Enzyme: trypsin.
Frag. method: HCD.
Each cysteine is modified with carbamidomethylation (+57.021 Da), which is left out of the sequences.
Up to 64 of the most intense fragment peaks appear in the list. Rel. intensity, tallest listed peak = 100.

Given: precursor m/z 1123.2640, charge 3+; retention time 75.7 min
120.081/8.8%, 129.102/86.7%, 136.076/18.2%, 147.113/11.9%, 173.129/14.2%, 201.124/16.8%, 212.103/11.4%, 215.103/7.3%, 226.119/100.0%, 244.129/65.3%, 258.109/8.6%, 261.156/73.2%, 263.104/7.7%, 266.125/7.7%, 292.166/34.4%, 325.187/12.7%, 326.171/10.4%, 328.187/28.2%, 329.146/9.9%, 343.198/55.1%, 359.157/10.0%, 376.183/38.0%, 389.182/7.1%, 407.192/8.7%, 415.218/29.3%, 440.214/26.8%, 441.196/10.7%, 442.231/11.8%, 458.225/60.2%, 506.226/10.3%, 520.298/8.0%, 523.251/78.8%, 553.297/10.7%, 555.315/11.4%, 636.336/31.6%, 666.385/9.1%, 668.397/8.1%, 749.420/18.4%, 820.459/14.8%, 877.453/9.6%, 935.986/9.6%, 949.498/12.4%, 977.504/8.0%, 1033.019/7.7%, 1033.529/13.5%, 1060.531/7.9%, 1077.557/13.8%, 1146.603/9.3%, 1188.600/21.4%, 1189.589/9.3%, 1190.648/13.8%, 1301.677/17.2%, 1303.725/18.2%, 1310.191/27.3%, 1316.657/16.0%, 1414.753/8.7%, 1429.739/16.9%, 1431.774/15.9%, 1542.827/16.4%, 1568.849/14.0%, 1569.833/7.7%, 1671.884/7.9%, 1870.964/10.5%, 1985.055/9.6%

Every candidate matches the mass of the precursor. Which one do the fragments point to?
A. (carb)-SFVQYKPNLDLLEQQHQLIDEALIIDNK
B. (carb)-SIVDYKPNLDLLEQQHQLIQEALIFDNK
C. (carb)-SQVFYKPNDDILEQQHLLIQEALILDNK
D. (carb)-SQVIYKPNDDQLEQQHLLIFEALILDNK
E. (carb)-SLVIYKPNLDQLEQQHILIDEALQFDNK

B fits best. How many b and y ions match? 3 for A, 21 for B, 3 for C, 3 for D and 6 for E.

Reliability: 0.99
What each peak is:
120.081,immonium F
129.102,y1-H2O
136.076,immonium Y
147.113,y1
212.103,internal PN
215.103,internal VD
226.119,b2-H2O
244.129,b2
258.109,internal EQ
261.156,y2
263.104,internal FD
266.125,internal QH
292.166,internal YK
325.187,b3-H2O
328.187,internal IVD
329.146,internal QEA
343.198,b3
359.157,y3-NH3
376.183,y3
407.192,internal DYK
440.214,b4-H2O
442.231,internal IQEA
458.225,b4
506.226,y4-NH3
523.251,y4
553.297,internal PNLDL
636.336,y5
666.385,internal PNLDLL
749.420,y6
820.459,y7
949.498,y8
977.504,y16^2
1033.019,b17^2
1033.529,b17^2 iso1
1060.531,y9-NH3
1077.557,y9
1188.600,b10
1190.648,y10
1301.677,b11
1303.725,y11
1414.753,b12
1431.774,y12
1568.849,y13